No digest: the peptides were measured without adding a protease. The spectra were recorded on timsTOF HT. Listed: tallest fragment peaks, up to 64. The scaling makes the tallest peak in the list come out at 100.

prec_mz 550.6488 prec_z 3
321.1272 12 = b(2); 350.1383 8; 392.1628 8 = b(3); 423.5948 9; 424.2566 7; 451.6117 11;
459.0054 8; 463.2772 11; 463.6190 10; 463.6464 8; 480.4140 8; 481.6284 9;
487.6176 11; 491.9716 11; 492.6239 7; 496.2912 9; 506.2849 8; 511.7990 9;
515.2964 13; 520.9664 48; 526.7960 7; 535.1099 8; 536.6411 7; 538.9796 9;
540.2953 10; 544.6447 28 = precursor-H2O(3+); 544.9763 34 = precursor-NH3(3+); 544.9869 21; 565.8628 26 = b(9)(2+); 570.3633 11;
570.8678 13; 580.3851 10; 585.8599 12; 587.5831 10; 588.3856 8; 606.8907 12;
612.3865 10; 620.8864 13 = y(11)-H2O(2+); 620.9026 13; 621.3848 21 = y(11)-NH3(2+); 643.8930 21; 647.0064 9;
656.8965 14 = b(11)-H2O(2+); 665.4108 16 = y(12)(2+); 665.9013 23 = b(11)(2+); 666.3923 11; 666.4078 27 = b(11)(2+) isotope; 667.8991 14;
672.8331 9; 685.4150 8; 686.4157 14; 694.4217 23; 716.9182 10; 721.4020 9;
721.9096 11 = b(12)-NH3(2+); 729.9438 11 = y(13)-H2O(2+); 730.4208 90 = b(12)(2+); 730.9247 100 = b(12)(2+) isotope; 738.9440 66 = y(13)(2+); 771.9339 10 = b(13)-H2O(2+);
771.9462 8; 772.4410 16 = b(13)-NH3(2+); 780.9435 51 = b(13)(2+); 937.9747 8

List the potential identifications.
(ac)-MFAKLKKKIAEETA
P(correct): 99%

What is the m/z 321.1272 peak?
The peak at m/z 321.1272 is the ion b(2), which here means the first 2 residues (MF), charge 1+.

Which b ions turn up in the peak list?
b2, b3, b9, b11, b12 and b13.

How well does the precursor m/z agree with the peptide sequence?
Referenced to the computed m/z of 550.6480, the error is +1.4 ppm.

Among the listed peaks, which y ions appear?
y12 and y13.